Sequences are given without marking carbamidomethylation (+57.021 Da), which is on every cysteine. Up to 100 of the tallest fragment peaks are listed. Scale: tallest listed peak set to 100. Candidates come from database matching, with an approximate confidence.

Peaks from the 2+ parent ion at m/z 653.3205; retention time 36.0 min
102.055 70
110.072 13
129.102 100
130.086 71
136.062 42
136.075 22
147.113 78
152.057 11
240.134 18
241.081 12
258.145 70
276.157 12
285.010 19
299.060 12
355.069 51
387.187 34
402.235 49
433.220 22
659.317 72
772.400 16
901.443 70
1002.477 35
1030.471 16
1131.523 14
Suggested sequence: RFEPELEEEK [near certain]
Modified residues: none; Calculated mass: 1304.6248 Da; Mass error: +1.2 ppm; Protein match: Glycerol kinase (glpK, P18157); Taxon: Bacillus subtilis; Precursor neutral mass: 1304.626 Da
Marked peaks: 102.055 [E immonium] | 129.102 [y1-H2O] | 130.086 [y1-NH3] | 147.113 [y1] | 258.145 [y2-H2O] | 276.157 [y2] | 387.187 [y3-H2O] | 433.220 [b3] | 659.317 [b5] | 772.400 [b6] | 901.443 [b7] | 1002.477 [y8] | 1131.523 [y9-H2O]

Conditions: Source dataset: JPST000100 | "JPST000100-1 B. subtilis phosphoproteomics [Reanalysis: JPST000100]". Species of origin: Bacillus subtilis. Protein digestion was performed with trypsin. Which instrument? TripleTOF 5600.